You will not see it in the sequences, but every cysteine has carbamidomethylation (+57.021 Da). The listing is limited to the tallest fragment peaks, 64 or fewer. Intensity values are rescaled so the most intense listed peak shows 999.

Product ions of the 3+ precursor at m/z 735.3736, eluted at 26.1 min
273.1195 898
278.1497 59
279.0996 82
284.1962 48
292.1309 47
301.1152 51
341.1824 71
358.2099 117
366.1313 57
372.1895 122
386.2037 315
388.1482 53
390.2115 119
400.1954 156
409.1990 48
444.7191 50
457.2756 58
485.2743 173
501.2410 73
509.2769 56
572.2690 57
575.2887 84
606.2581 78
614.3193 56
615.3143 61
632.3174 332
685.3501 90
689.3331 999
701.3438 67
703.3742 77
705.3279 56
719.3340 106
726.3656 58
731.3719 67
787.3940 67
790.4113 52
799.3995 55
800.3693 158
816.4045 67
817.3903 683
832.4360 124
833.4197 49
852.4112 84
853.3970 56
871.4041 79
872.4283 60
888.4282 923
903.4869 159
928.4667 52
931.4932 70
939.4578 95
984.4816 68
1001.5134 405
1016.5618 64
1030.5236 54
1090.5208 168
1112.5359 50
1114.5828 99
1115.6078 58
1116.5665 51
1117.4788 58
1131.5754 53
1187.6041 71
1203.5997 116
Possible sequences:
#1 SNAIVFASGDQLLAQGGGQTNR - 0.99
Modified residues: none
Calculated mass: 2203.0982 Da
Precursor mass error: +0.4 ppm
Backbone bonds with an ion: 13 of 21
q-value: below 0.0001
Labelled peaks: 273.1195: b3 | 284.1962: internal AIV | 301.1152: internal GDQ | 358.2099: a4 | 386.2037: b4 | 388.1482: internal SGDQ | 390.2115: y3 | 400.1954: y8-H2O 2+ | 409.1990: y8 2+ | 444.7191: y9 2+ | 457.2756: a5 | 485.2743: b5 | 501.2410: y4-NH3 | 575.2887: y5 | 615.3143: b6-NH3 | 632.3174: y6 | 689.3331: y7 | 703.3742: b7 | 790.4113: b8 | 800.3693: y8-NH3 | 817.3903: y8 | 871.4041: y9-NH3 | 888.4282: y9 | 984.4816: y10-NH3 | 1001.5134: y10 | 1090.5208: b11 | 1203.5997: b12

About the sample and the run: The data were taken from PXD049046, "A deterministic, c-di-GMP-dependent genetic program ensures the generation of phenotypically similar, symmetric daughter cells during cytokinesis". Species of origin: Myxococcus xanthus. Proteins were proteolysed with trypsin. Run on Orbitrap Exploris 480, fragmented with HCD.